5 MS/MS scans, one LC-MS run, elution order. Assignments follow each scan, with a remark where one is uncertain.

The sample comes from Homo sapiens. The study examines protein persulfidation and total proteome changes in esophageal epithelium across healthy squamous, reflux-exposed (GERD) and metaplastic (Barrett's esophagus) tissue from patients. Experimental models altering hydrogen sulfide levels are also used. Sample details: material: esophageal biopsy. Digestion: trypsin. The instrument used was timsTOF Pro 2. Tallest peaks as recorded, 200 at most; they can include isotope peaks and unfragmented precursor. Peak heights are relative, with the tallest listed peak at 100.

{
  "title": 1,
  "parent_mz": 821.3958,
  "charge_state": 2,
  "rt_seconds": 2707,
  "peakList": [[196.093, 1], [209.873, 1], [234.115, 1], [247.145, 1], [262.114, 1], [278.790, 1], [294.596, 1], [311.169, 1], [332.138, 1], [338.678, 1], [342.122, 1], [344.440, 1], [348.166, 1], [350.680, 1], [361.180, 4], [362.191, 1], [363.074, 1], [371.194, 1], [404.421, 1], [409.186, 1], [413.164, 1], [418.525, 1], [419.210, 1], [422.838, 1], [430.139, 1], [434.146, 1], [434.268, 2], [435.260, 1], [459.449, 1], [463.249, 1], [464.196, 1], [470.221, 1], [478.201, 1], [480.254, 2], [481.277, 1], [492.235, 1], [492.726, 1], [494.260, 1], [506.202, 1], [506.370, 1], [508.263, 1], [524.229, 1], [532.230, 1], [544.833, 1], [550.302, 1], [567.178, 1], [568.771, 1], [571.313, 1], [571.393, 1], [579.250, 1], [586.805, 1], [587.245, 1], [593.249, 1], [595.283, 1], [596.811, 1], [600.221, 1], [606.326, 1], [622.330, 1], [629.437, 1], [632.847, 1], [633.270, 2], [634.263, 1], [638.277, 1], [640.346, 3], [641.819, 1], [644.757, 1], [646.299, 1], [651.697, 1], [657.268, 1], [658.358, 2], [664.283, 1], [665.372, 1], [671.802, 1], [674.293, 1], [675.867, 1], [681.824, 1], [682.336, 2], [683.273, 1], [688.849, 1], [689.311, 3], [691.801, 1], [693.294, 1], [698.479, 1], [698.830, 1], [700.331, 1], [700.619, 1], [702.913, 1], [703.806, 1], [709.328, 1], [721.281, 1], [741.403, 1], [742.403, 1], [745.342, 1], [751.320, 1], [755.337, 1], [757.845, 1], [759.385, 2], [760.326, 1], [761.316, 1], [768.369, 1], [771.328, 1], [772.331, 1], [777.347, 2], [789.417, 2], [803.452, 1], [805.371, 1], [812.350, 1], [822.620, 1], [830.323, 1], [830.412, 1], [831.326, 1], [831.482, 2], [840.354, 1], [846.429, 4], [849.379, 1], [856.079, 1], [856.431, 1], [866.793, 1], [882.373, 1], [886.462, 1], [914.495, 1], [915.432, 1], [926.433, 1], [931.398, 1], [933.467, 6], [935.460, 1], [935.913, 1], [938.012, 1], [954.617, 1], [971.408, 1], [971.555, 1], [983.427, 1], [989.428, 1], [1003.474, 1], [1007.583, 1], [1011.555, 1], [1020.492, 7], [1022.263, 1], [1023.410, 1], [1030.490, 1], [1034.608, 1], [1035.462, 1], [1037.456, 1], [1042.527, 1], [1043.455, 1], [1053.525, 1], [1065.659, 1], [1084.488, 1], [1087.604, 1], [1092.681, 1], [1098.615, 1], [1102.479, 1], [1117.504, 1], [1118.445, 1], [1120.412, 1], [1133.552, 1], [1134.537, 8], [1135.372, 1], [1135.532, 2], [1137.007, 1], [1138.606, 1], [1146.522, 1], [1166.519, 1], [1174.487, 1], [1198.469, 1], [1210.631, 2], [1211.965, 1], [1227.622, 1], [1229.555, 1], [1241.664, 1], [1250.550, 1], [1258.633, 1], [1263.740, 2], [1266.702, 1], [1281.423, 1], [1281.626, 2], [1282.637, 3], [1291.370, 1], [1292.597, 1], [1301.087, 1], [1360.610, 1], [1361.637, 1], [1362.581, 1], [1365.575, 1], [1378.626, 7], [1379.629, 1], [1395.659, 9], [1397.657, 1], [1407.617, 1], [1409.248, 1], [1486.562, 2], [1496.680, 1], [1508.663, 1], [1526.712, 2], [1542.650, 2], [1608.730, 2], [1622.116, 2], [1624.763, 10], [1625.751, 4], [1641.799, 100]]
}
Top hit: VFNFNSSSTSHSSLK, confident, 99%
Modified residues: none
Chemical formula: C71H108N20O25
Precursor error: -1.5 ppm
Share of listed intensity explained: 57%
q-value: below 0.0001
Protein match: Beta/gamma crystallin domain-containing protein 1 (CRYBG1, Q9Y4K1)
Neutral mass: 1640.777 Da
Ions assigned: precursor = 1641.799, y13 = 1395.659, y11 = 1134.537, y10 = 1020.492, y13-NH3 = 1378.626, y9 = 933.467, b3 = 361.180, y8 = 846.429, y12 iso1 = 1282.637, y6-H2O = 640.346, y13-H2O²⁺ = 689.311, y6 = 658.358, y12 = 1281.626, y7 = 759.385, y11 iso1 = 1135.532, y4 = 434.268, b2 = 247.145, y7-H2O = 741.403, b6 = 709.328, b13-NH3 = 1365.575, y11-NH3 = 1117.504, int(FNF) = 409.186, y13-NH3 iso1 = 1379.629, y5 = 571.313, b13²⁺ = 691.801, y7-H2O²⁺ = 371.194, y10-NH3 = 1003.474, y7-H2O iso1 = 742.403, b4 = 508.263

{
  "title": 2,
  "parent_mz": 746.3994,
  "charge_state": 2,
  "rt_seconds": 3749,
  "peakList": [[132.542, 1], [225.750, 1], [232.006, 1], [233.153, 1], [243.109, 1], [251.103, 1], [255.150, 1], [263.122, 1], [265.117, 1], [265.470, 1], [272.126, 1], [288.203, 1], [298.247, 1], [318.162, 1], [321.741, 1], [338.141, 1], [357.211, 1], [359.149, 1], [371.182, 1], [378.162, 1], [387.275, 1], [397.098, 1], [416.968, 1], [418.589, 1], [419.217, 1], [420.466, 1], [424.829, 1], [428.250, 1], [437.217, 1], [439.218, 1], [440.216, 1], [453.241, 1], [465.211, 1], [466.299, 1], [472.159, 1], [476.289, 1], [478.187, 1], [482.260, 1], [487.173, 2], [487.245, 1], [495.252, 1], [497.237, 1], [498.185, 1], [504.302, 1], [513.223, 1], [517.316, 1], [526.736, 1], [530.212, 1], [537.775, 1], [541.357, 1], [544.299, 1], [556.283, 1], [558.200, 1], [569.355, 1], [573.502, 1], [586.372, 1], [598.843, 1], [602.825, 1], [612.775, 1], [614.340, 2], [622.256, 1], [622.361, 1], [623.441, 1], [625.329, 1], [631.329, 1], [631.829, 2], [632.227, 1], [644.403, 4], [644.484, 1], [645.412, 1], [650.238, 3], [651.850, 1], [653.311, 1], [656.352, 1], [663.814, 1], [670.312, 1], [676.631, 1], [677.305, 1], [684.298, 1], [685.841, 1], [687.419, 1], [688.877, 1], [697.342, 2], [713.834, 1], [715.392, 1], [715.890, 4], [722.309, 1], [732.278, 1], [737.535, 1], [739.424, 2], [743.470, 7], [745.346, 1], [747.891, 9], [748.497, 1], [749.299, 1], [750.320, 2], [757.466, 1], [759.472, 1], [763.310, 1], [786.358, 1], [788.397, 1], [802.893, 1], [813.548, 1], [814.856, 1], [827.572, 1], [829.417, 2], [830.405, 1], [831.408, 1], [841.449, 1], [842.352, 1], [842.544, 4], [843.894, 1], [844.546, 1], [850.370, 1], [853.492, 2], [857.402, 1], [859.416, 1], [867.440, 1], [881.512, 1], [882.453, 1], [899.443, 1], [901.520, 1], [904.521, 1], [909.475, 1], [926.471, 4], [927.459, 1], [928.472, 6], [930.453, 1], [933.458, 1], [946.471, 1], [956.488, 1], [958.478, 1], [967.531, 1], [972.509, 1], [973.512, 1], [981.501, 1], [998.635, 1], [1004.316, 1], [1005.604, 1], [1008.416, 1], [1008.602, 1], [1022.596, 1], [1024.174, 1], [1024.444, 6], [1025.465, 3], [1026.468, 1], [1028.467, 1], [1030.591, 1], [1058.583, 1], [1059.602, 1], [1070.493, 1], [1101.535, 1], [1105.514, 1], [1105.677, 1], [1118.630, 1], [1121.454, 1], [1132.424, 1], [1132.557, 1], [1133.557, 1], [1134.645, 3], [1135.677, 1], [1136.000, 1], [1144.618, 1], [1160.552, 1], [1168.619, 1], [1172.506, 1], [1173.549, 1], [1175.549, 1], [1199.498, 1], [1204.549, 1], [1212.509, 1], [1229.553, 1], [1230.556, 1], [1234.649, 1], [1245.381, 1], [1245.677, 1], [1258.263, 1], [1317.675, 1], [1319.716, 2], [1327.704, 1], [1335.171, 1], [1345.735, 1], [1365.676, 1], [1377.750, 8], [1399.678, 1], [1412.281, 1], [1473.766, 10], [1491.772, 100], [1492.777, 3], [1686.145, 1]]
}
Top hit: DGGQEYVVKEVLR, probable, 90%
Modified residues: none
Chemical formula: C65H106N18O22
Precursor error: +7.6 ppm
Share of listed intensity explained: 46%
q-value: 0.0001
Protein match: Periplakin (PPL, O60437)
Neutral mass: 1490.784 Da
Ions assigned: precursor = 1491.772, y6 = 743.470, y5 = 644.403, y7 = 842.544, precursor iso1 = 1492.777, y9 = 1134.645, b6 = 650.238, b5 = 487.173, y11 = 1319.716, y8 = 1005.604, b7-NH3 = 732.278, y12²⁺ = 688.877, b10 = 1105.514, b12 = 1317.675, y11-NH3²⁺ = 651.850, b7 = 749.299, b6-H2O = 632.227, y3 = 387.275, y2 = 288.203, y10-NH3 = 1245.677, y5 iso1 = 645.412

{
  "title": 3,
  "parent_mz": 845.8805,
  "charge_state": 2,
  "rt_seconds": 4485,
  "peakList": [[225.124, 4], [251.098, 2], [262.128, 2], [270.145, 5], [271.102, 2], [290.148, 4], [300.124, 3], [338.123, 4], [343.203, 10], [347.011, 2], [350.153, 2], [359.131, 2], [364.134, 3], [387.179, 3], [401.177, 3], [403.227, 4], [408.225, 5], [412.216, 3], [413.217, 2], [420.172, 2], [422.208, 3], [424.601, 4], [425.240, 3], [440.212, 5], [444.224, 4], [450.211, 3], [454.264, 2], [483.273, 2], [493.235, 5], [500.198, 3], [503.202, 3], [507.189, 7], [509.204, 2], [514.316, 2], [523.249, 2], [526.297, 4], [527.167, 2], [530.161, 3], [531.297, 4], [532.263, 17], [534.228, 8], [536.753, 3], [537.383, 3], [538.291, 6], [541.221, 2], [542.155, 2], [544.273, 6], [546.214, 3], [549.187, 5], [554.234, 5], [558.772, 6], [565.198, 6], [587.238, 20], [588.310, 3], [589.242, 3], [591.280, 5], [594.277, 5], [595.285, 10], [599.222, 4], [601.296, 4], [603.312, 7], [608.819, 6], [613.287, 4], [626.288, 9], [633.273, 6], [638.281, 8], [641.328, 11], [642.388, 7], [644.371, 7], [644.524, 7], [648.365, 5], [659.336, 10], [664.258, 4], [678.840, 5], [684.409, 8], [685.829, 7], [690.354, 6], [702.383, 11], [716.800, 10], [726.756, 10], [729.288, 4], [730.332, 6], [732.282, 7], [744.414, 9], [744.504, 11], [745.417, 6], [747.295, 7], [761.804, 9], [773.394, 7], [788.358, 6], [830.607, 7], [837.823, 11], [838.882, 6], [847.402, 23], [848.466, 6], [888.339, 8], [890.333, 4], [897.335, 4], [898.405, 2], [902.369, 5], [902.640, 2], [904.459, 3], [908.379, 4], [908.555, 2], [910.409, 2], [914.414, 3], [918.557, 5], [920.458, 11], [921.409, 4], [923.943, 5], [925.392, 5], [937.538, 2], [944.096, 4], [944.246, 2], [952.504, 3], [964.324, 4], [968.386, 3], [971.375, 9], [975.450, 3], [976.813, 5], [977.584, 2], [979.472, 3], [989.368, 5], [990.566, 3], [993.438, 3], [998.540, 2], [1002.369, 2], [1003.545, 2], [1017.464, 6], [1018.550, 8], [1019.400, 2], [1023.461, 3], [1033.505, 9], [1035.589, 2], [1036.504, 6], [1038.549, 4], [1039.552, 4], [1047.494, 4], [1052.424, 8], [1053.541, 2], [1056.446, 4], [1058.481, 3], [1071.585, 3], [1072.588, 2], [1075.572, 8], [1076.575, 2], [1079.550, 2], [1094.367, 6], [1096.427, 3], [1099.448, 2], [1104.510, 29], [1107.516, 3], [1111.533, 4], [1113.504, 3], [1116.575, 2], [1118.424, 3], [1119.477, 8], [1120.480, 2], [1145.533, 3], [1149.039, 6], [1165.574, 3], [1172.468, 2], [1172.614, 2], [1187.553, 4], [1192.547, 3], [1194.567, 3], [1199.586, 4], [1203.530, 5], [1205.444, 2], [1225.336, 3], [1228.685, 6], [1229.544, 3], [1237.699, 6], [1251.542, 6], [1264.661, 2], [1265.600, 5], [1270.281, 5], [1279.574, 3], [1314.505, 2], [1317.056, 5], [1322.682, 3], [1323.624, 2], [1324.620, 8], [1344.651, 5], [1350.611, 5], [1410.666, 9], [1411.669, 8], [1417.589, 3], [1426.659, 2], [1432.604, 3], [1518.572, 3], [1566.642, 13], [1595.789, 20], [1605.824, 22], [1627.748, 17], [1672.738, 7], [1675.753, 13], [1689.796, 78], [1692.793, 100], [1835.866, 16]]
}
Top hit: [Gln->pyro-Glu]-QISQM[Oxidation]ADDTVAELDR, probable, 90%
Modified residues: cyclisation to pyroglutamate on the N-terminus and oxidation on M5
Chemical formula: C68H111N19O29S
Precursor error: -3.0 ppm
Share of listed intensity explained: 13%
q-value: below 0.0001
Protein match: Ribosome-recycling factor, mitochondrial (MRRF, Q96E11)
Neutral mass: 1689.746 Da
Ions assigned: y10 = 1104.510, b5 = 587.238, y4 = 532.263, y6 = 702.383, b9-H2O = 971.375, y11²⁺ = 626.288, b8 = 888.339, y5 = 603.312, y11 = 1251.542, b9 = 989.368, y11-CH4SO²⁺ = 594.277, b9-CH4SO = 925.392, b4 = 440.212, y2 = 290.148, y3 = 403.227, b2 = 225.124, y11-CH4SO = 1187.553, b4-H2O = 422.208, a4 = 412.216, b5-CH4SO = 523.249

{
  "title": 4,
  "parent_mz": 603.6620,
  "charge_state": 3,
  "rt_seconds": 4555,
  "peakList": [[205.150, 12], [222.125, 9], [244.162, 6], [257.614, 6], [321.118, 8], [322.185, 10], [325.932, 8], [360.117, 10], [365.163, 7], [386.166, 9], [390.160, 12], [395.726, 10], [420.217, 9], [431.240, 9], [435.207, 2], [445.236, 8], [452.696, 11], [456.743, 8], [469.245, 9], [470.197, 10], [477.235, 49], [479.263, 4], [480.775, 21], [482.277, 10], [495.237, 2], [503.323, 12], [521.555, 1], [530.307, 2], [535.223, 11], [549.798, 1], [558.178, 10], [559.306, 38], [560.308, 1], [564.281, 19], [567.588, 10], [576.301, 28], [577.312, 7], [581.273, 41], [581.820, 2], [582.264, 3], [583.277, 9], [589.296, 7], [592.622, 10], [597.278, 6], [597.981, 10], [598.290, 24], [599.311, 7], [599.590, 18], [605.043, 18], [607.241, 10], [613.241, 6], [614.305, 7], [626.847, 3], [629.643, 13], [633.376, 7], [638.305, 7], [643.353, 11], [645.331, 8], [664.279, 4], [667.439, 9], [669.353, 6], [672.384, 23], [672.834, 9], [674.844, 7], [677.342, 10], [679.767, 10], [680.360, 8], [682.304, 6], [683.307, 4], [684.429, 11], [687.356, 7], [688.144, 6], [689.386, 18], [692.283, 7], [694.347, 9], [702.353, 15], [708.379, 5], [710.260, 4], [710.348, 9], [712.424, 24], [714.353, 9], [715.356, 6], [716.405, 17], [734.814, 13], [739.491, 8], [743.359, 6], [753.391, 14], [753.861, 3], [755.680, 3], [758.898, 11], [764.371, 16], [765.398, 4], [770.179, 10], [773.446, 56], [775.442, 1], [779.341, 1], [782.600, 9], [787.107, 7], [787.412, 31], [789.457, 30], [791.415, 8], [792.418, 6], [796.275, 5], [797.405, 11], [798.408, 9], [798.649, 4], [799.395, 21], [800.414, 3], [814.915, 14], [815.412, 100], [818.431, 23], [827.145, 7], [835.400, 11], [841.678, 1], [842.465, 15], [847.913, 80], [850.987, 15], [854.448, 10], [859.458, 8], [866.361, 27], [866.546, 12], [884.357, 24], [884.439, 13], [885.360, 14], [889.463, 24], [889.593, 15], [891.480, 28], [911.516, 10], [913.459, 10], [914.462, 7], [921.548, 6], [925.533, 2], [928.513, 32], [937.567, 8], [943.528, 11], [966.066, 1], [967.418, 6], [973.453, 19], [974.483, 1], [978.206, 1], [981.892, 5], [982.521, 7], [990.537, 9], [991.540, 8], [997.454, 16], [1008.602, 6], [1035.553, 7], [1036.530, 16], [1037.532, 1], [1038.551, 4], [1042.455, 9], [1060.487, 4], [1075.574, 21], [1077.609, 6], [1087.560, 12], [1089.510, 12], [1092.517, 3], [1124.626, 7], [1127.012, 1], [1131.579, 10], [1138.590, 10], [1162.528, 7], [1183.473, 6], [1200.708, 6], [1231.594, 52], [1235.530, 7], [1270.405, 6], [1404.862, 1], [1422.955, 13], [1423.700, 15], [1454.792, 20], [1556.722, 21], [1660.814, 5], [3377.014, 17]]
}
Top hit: KFKEVGEAFTILSDPK, probable, 90%
Modified residues: none
Chemical formula: C84H133N19O25
Precursor error: -4.3 ppm
Share of listed intensity explained: 10%
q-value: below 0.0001
Protein match: DnaJ homolog subfamily C member 7 (DNAJC7, Q99615)
Neutral mass: 1807.964 Da
Ions assigned: y5 = 559.306, b8 = 889.463, y6 = 672.384, b7 = 818.431, b6 = 689.386, b9 = 1036.530, y14-NH3²⁺ = 758.898, precursor-NH3³⁺ = 597.981, y13-H2O²⁺ = 694.347, b8²⁺ = 445.236, y11²⁺ = 589.296, y2 = 244.162, b7-H2O = 800.414, y5 iso1 = 560.308, b9 iso1 = 1037.532

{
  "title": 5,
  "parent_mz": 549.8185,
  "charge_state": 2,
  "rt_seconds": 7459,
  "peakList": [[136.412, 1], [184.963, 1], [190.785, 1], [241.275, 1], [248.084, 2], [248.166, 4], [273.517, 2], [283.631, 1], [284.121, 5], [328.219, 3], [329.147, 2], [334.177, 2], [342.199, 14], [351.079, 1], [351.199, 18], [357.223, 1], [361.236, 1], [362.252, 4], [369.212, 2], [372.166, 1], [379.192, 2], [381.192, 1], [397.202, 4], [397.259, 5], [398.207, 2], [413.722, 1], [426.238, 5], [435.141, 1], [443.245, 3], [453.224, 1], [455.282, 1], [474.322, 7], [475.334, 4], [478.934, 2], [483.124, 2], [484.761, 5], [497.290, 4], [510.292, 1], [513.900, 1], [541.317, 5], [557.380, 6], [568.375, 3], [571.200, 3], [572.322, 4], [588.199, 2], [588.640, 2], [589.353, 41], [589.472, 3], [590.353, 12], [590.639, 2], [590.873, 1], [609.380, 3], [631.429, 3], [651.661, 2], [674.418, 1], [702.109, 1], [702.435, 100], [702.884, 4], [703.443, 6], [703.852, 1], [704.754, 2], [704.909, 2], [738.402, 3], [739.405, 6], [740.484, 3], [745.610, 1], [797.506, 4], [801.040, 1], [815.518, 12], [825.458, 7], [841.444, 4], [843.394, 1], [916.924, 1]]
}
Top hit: EGPLKVAQTR, possible, 40%; or another sequence or form, possible, 60%
Neutral mass: 1097.622 Da
Ions assigned: y6 = 702.435, y7 = 815.518, y6 iso1 = 703.443, b3 = 284.121, b4 = 397.202, y7-H2O = 797.506, a4 = 369.212, b4-H2O = 379.192, b4 iso1 = 398.207